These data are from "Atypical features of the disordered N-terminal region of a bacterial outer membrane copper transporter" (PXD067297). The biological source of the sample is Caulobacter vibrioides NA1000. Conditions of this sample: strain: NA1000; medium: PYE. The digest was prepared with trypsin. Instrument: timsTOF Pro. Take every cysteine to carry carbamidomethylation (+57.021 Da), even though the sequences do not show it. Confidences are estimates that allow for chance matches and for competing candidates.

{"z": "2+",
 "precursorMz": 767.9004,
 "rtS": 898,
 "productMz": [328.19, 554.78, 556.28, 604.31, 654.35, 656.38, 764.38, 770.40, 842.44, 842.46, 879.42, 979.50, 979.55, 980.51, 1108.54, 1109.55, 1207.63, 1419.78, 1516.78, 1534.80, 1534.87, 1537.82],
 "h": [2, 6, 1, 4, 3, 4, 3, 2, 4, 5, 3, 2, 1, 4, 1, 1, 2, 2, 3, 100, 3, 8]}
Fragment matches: y5 at 656.38, y7 +AD at 842.44, y8 +H at 979.50, y9 +E at 1108.54, y9²⁺ at 554.78, y10 +V at 1207.63, y10²⁺ at 604.31, y12 +LV at 1419.78, b3 +DLV at 328.19, b7 at 764.38, b8 +D at 879.42, precursor at 1534.80, y9 13C at 1109.55
Putative IDs:
* DLVVEHADQKPQR [99%]
Modified residues: none
Elemental formula: C65H107N21O22
Error: -2.4 ppm
Share of listed intensity explained: 82%
Bonds covered: 7 of 12
Source protein: Hot dog superfamily thioesterase (CCNA_00361, A0A0H3C3E4)
Location: 214-226
Species: Caulobacter vibrioides
Observed mass: 1533.786 Da
Order taken from the database: L2-V3, Q9-R13